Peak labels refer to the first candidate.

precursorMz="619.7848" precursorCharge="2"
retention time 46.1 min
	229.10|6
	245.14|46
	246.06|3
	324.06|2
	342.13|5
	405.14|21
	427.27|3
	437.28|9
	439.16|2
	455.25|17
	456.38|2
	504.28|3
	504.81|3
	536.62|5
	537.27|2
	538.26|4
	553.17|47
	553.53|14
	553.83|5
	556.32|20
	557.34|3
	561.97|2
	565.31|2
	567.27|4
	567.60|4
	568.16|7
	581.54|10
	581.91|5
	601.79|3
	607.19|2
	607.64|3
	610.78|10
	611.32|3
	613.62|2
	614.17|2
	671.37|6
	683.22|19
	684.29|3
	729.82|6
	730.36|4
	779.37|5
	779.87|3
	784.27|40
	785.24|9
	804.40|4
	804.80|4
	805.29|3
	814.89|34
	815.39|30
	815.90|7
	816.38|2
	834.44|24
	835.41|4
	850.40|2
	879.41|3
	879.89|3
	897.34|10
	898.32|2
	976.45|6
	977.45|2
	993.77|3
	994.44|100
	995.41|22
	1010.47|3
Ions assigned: 229.10 [b2], 245.14 [y2], 342.13 [b3], 405.14 [y3], 427.27 [a4], 437.28 [b4-H2O], 455.25 [b4], 456.38 [b4 M+1], 538.26 [b5-H2O], 556.32 [b5], 557.34 [b5 M+1], 568.16 [y4], 610.78 [precursor-H2O++], 671.37 [b6], 683.22 [y5], 684.29 [y5 M+1], 784.27 [y6], 785.24 [y6 M+1], 834.44 [b7], 835.41 [b7 M+1], 879.41 [y7-H2O], 897.34 [y7], 898.32 [y7 M+1], 976.45 [b8-H2O], 977.45 [b8-H2O M+1], 994.44 [b8], 995.41 [b8 M+1], 1010.47 [y8]
ID: EVLITDYC[Carbamidomethyl]PE (confidence 0.99)
Modified residues: carbamidomethylation on C8
Calculated monoisotopic mass: 1237.5537 Da
Mass error: +1.1 ppm
Matched intensity: 63%
Backbone bonds with an ion: 7 of 9
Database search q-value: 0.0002
Species: Mus musculus
Precursor neutral mass: 1237.555 Da
Order taken from the database: E1-V2, P9-E10

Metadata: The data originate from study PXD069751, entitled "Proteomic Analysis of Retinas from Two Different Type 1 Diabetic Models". The specimen is from Mus musculus. Sample details: material: retina. Protein digestion was performed with trypsin. Spectra from Orbitrap Eclipse, fragmentation method CID. Fragment tolerance: 0.5 m/z.